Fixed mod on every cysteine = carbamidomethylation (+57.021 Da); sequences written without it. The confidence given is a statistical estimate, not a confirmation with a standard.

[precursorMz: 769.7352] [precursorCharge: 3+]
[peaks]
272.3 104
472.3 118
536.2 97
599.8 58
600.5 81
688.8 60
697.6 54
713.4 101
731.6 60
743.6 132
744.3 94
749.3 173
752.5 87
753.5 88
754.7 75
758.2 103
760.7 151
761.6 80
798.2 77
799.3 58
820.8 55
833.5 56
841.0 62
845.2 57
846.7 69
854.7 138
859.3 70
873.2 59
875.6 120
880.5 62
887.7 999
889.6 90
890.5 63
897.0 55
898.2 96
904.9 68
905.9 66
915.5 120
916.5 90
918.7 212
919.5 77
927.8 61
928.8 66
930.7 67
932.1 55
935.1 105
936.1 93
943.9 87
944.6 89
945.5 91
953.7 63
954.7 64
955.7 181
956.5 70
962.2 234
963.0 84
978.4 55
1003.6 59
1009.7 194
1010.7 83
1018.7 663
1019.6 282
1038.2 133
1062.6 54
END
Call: KLFELEEQDLFSDLQSLPR, 0.99
Molecular formula: C104H163N25O34 | Calculated monoisotopic mass: 2306.1794 Da | Error: +1.9 ppm | Backbone bonds with an ion: 8 of 18 | Protein: EH domain-containing protein 1 (CGI_10005813, K1PWB9) | Taxon: Magallana gigas
Ions assigned:
272.3 y2
472.3 y4
600.5 y5
713.4 y6
915.5 y8
1062.6 y9
889.6 b7
798.2 b13^2
854.7 b14^2
918.7 b15^2
962.2 b16^2
1018.7 b17^2
1009.7 b17-H2O^2
890.5 b7 isotope
916.5 y8 isotope

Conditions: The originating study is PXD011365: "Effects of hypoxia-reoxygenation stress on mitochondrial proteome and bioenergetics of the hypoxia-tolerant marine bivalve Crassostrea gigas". Material from Magallana gigas was analysed. The sample: material: gill mitochondria; extract: phosphoprotein-enriched mitochondrial proteins. Digest: trypsin. Low-resolution MS/MS; allow 0.5 m/z on fragment masses.